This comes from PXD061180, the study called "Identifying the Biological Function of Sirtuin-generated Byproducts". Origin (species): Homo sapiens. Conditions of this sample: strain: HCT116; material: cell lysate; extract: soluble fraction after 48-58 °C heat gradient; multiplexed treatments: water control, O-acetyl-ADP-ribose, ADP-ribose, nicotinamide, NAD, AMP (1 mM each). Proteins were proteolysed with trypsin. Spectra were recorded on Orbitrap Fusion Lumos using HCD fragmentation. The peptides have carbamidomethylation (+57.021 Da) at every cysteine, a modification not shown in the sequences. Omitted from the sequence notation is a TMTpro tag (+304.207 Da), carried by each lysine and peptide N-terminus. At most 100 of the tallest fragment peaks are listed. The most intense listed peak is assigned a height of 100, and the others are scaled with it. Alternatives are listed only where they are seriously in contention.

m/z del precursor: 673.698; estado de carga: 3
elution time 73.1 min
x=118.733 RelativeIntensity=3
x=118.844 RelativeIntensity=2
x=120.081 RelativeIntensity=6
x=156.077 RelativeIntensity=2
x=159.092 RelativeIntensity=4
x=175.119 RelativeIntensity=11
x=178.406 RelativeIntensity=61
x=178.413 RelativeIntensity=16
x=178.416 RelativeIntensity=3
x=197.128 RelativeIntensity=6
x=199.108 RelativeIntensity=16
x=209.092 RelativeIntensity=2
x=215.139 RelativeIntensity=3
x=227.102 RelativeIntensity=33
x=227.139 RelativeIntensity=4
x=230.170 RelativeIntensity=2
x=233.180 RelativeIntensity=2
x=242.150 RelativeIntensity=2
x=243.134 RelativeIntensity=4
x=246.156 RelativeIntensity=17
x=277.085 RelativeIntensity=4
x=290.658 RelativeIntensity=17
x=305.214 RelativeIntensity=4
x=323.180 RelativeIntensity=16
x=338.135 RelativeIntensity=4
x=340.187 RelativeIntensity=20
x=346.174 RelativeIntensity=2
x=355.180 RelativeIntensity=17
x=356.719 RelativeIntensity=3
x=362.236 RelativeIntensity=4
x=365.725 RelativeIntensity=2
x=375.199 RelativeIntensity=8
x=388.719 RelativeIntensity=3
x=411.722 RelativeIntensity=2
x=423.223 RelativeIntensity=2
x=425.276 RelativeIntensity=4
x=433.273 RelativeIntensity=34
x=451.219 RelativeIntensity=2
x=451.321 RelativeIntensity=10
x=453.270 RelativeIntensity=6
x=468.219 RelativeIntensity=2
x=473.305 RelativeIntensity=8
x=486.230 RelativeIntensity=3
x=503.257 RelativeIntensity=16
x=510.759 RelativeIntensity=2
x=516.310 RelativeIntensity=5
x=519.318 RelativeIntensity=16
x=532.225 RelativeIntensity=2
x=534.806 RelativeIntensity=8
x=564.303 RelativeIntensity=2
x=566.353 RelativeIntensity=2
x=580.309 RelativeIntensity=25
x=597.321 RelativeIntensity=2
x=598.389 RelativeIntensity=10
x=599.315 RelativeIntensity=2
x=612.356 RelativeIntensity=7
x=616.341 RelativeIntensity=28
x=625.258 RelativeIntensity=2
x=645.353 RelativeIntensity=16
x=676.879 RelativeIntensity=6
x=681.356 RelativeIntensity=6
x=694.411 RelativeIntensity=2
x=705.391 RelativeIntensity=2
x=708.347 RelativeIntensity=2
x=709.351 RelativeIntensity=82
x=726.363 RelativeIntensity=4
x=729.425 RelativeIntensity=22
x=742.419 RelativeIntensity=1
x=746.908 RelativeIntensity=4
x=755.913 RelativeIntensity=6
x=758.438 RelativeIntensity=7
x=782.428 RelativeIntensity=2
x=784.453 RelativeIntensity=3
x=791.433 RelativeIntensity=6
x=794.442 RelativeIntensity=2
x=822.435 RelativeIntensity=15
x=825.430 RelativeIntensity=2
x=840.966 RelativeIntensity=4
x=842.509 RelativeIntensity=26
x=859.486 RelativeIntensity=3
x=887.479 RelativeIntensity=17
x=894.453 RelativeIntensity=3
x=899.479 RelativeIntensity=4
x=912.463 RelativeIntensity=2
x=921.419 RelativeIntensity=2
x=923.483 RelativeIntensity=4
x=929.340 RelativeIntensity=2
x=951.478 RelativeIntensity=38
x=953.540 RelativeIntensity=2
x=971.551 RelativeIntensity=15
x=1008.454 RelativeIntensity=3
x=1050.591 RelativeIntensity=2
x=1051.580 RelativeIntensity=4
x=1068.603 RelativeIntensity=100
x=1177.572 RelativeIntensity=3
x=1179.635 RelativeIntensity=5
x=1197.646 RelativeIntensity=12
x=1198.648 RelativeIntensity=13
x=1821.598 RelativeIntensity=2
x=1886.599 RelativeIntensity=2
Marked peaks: {"175.119": "y1 +R", "246.156": "y2 +A", "375.199": "y3 +E", "503.257": "y4 +Q", "616.341": "y5 +L", "729.425": "y6 +L", "842.509": "y7 +L", "971.551": "y8 +E", "1068.603": "y9 +P", "534.806": "y9^2", "1197.646": "y10 +E", "362.236": "b1 +G", "433.273": "b2 +A", "580.309": "b3 +M[Oxidation]", "709.351": "b4 +E", "822.435": "b5 +L", "951.478": "b6 +E", "1177.572": "b8 +PE", "486.230": "y4-NH3", "599.315": "y5-NH3", "953.540": "y8-H2O", "1050.591": "y9-H2O", "1051.580": "y9-NH3", "1179.635": "y10-H2O", "516.310": "b3-CH4SO", "645.353": "b4-CH4SO", "758.438": "b5-CH4SO", "887.479": "b6-CH4SO", "681.356": "a4", "794.442": "a5", "923.483": "a6", "199.108": "internal EP-CO", "209.092": "internal EP-H2O", "215.139": "internal EL-CO", "227.102": "internal EP", "242.150": "internal LQ", "243.134": "internal EL", "277.085": "internal M[Oxidation]E", "340.187": "internal LEP", "453.270": "internal PELL", "566.353": "internal PELLL", "694.411": "internal PELLLQ", "305.214": "tag ion", "1198.648": "y10+i"}
Rank 1: GAM[Oxidation]ELEPELLLQEAR
ID confidence: 0.99
Next best: none close
Molecular formula: C81[13C]7H148N20[15N]2O29S | Explained intensity: 68% | Cleavages seen: 14 of 14 | Protein match: Cytokine receptor-like factor 3 (CRLF3, Q8IUI8) | Position in protein: 3-17